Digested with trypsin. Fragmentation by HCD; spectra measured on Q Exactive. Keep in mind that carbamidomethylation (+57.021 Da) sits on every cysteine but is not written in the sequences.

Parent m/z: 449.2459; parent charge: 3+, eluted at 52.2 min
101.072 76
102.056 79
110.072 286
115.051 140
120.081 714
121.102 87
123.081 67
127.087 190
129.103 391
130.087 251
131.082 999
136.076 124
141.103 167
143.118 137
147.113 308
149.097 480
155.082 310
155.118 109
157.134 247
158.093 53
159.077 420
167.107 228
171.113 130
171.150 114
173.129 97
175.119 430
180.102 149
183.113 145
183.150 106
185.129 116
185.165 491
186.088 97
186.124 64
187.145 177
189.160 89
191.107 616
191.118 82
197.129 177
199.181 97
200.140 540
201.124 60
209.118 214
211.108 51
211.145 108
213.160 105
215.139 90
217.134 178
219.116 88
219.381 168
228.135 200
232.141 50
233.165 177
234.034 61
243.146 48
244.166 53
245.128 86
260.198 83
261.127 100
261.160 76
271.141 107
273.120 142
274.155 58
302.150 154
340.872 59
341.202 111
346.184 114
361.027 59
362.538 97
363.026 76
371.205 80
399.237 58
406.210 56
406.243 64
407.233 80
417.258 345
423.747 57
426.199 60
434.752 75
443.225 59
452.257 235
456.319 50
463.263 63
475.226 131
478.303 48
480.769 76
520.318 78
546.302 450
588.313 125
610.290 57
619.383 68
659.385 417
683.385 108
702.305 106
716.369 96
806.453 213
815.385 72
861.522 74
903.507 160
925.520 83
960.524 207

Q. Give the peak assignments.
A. 175.119 = y1 +R, 417.258 = y2 +K[GG], 546.302 = y3 +E, 659.385 = y4 +L, 806.453 = y5 +F, 903.507 = y6 +P, 452.257 = y6++, 960.524 = y7 +G, 480.769 = y7++, 159.077 = b2 +SA, 273.120 = b3 +N, 443.225 = b5 +IG, 158.093 = y1-NH3, 426.199 = b5-NH3, 131.082 = a2, 245.128 = a3, 302.150 = int GPF, 102.056 = E immonium, 120.081 = F immonium

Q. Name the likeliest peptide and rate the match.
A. SANIGPFLEK[GG]R [confident]

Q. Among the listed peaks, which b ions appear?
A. b2, b3 and b5.

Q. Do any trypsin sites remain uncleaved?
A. No missed sites.

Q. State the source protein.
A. Nuclear receptor coactivator 4 (NCOA4, Q13772), residues 172 to 182.

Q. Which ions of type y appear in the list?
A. y1, y2, y3, y4, y5, y6 and y7.